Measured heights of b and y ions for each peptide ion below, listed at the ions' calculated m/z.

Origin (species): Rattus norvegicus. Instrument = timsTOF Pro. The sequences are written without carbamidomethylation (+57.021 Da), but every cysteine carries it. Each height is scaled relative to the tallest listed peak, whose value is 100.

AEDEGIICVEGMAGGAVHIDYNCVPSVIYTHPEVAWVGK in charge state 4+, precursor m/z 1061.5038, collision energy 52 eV
303.203 (42)(y3) 445.157 (59)(b4) 502.178 (100)(b5) 560.319 (34)(y5) 615.262 (98)(b6) 659.388 (47)(y6)
700.372 (7)(y12(2+)) 728.346 (36)(b7) 749.906 (54)(y13(2+)) 788.430 (41)(y7) 841.949 (89)(y15(2+)) 885.483 (53)(y8)
888.377 (50)(b8) 891.483 (38)(y16(2+)) 955.443 (43)(b19(2+)) 987.445 (14)(b9) 1022.542 (50)(y9) 1123.589 (38)(y10)
1167.565 (36)(y20(2+)) 1292.636 (41)(y22(2+)) 1304.550 (29)(b12) 1406.200 (48)(y25(2+)) 1659.735 (35)(b17) 1682.890 (50)(y15)

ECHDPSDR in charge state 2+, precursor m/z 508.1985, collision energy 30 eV
377.178 (45)(y3) 427.139 (42)(b3) 474.231 (100)(y4) 542.166 (52)(b4) 589.258 (58)(y5) 726.317 (99)(y6)

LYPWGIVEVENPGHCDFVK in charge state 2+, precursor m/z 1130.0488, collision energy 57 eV
374.207 (76)(b3) 617.308 (100)(b5) 668.307 (92)(y5) 730.392 (57)(b6) 805.366 (51)(y6) 829.461 (60)(b7)
862.388 (76)(y7) 959.440 (61)(y8) 1057.572 (12)(b9) 1073.483 (78)(y9) 1186.614 (27)(b10) 1202.526 (71)(y10)
1300.657 (59)(b11) 1301.594 (80)(y11) 1430.637 (10)(y12) 1529.705 (58)(y13)